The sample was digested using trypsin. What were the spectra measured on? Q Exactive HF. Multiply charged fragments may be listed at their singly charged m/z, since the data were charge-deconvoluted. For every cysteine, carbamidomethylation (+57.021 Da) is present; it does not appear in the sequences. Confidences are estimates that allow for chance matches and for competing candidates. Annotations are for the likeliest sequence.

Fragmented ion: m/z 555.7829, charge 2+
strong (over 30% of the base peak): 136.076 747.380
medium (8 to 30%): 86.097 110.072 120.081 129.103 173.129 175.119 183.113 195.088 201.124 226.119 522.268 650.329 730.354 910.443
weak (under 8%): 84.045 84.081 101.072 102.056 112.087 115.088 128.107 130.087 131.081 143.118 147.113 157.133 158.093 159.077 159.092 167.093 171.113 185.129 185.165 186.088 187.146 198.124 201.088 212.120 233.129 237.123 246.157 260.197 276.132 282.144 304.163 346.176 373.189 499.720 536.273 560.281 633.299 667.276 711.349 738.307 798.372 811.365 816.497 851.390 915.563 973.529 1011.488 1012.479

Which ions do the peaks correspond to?
175.119: y1
304.163: y2
522.268: y4
650.329: y5
747.380: y6
910.443: y7
1011.488: y8
201.124: b2
158.093: y1-NH3
633.299: y5-NH3
730.354: y6-NH3
183.113: b2-H2O
346.176: b3-H2O
173.129: a2
198.124: PQ-CO internal
201.088: AE internal
226.119: PQ internal
276.132: QF internal
373.189: PQF internal
84.045: immonium E-H2O
101.072: immonium Q
102.056: immonium E
112.087: immonium R-NH3
120.081: immonium F
136.076: immonium Y

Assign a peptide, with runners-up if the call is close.
VTYPQFAER
Conf.: 99%

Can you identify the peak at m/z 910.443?
The signal at m/z 910.443 is annotated y7: the last 7 residues (YPQFAER), charge 1+.

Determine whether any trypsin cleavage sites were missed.
Zero missed sites.

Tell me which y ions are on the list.
y1, y2, y4, y5, y6, y7 and y8.

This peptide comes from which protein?
Ubiquitin carboxyl-terminal hydrolase (SMACR_06800, A0A8S8ZPZ3), residues 178 to 186.